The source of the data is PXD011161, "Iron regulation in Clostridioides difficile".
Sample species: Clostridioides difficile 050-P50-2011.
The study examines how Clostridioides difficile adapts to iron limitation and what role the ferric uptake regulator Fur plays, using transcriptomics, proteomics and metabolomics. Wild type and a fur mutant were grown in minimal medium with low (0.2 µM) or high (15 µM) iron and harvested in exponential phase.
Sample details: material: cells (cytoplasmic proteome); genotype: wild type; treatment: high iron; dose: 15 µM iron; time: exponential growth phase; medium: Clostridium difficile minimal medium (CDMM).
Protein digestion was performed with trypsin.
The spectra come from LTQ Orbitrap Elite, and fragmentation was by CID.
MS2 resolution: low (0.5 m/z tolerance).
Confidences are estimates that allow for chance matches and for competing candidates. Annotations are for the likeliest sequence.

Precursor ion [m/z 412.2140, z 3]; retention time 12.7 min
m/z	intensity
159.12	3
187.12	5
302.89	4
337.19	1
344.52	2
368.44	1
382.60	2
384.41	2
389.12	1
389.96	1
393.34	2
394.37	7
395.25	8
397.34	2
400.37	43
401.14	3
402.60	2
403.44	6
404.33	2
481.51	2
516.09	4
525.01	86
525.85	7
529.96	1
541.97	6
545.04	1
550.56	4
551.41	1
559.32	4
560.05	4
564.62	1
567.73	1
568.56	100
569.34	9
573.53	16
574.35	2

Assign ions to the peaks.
[(302.89, "y5++"), (481.51, "y8++ +NNE"), (525.01, "y9++ +S"), (568.56, "y10++ +S"), (187.12, "b2 +VS"), (159.12, "a2")]

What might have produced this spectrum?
{"VSSNNESKLEK": "99%"}

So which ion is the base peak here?
The ion observed at m/z 568.56 is y10++. It represents the last 10 residues (SSNNESKLEK), charge 2+.

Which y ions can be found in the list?
y5, y8, y9 and y10.

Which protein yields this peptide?
SPOR domain-containing protein (KRQ00_003633, A0A9P4DBA7), residues 540 to 550 (not unique: other genes encoding it, 7).

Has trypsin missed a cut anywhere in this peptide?
The number of missed sites is 1: after K8.